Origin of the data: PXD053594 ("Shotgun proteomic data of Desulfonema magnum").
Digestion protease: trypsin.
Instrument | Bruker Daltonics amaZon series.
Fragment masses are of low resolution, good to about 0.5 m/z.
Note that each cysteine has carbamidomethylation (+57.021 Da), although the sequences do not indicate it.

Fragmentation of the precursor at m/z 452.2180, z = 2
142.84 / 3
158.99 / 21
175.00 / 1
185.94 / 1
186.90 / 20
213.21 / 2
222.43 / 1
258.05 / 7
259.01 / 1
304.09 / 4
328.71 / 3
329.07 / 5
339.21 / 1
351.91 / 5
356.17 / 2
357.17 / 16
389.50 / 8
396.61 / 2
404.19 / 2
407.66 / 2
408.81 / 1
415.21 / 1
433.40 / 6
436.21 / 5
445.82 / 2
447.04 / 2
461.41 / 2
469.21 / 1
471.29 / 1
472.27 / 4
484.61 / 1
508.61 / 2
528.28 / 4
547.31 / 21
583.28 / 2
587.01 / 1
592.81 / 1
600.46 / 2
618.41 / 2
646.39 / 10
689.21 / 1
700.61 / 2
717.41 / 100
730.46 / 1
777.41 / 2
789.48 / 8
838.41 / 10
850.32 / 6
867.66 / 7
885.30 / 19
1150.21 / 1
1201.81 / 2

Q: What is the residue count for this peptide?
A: Its length is 8 residues.

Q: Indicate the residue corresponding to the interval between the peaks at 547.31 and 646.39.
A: The residue matching the gap of 99.08 is valine (V), residue mass 99.07.

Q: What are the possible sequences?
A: SVAVNEER (99%)

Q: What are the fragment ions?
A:
| m/z | ion |
|---|---|
| 158.99 | a2 |
| 186.90 | b2 |
| 258.05 | b3 |
| 304.09 | y2 |
| 357.17 | b4 |
| 433.40 | y3 |
| 547.31 | y4 |
| 600.46 | b6 |
| 646.39 | y5 |
| 717.41 | y6 |

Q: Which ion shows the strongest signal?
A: m/z 717.41: y6, the last 6 residues (AVNEER), charge 1+.

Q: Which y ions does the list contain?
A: y2, y3, y4, y5 and y6.